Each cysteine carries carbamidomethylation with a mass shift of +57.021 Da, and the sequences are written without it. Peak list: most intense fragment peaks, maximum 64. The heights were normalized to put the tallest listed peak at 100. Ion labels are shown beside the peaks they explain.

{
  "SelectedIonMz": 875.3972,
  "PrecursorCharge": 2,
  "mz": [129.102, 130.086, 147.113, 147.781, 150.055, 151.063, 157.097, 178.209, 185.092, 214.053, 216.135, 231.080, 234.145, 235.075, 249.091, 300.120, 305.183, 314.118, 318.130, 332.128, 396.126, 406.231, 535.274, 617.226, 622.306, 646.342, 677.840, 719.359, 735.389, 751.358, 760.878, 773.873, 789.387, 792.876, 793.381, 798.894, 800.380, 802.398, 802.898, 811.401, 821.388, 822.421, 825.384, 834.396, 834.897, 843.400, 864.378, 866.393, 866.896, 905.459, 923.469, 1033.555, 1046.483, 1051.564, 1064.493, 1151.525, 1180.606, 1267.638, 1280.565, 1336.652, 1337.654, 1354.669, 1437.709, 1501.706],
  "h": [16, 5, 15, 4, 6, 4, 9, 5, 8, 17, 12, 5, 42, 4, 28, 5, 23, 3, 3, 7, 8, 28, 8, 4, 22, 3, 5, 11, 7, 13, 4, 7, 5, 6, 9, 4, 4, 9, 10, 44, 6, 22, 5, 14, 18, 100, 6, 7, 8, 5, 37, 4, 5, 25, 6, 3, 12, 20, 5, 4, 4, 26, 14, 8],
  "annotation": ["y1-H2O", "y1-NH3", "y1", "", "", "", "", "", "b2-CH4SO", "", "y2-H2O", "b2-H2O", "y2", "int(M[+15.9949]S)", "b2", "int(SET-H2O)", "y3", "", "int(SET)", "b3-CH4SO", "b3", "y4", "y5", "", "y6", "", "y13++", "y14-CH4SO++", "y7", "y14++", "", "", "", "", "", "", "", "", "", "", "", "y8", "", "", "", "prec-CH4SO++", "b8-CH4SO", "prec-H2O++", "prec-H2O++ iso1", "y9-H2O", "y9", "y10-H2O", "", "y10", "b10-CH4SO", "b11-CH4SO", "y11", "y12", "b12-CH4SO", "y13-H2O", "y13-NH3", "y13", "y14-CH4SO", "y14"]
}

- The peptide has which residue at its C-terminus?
  That is lysine (K).

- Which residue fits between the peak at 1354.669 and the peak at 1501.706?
  Taking the difference yields 147.037, in agreement with methionine (M) with oxidation, residue mass 147.035.

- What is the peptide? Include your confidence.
  1. TM[+15.9949]M[+15.9949]SSEKTSLSETASK - firm

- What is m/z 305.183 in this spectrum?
  Peak m/z 305.183 -> y3: the last 3 residues (ASK), charge 1+.